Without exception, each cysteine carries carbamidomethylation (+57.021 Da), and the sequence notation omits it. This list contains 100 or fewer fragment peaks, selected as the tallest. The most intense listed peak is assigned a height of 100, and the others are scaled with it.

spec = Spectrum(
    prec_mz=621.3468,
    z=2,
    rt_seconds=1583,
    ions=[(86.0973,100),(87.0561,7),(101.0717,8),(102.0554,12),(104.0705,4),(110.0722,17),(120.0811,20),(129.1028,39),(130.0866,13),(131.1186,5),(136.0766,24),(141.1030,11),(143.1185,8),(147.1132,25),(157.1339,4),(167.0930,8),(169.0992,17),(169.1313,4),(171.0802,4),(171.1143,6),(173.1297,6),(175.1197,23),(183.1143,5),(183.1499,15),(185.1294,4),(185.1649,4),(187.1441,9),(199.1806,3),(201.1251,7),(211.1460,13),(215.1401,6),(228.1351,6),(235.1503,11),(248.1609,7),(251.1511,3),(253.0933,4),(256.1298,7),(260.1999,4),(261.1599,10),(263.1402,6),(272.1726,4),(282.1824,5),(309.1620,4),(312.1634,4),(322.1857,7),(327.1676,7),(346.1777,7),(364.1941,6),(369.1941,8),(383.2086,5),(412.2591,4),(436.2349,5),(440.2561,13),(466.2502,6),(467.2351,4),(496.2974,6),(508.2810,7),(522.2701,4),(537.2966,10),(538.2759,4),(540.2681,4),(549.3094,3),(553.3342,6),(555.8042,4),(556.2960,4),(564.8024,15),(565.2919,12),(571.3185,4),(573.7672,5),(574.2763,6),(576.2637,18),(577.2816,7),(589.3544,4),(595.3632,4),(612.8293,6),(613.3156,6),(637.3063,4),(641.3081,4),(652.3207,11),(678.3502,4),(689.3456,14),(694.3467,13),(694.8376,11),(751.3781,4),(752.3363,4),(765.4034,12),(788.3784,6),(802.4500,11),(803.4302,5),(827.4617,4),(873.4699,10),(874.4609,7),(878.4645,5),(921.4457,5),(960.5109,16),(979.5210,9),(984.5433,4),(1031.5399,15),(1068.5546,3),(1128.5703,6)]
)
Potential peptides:
1. LPASALLGEENK	firm
Modified residues: none
Bonds covered: 9 of 11
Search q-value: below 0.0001
Species: Homo sapiens
Order not fixed by the main ion series: G8-E10
Explained peaks: 86.0973 -> L/I immonium | 87.0561 -> N immonium | 102.0554 -> E immonium | 129.1028 -> y1-H2O+ | 130.0866 -> y1-NH3+ | 147.1132 -> y1+ | 183.1499 -> a2+ | 211.1460 -> b2+ | 256.1298 -> internal PAS | 261.1599 -> y2+ | 282.1824 -> b3+ | 327.1676 -> internal PASA | 412.2591 -> a5+ | 440.2561 -> b5+ | 553.3342 -> b6+ | 555.8042 -> y11-H2O++ | 556.2960 -> y11-NH3++ | 564.8024 -> y11++ | 576.2637 -> y5+ | 612.8293 -> parent-NH3++ | 689.3456 -> y6+ | 873.4699 -> y8+ | 960.5109 -> y9+ | 1031.5399 -> y10+ | 1128.5703 -> y11+

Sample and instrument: In terms of species, the sample is from Homo sapiens. FFPE sections deparaffinized (xylene, ethanol series), lysed/reduced/alkylated at 99°C, trypsin digested, C18 desalted; EASY-nLC 1200 C18 75 min gradient on Q Exactive HF-X, DDA, HCD. Experimental condition: material: kidney biopsy, formalin-fixed paraffin-embedded; clinical group: focal segmental glomerulosclerosis (children). Proteins were proteolysed with trypsin. Peptide fragmentation: HCD.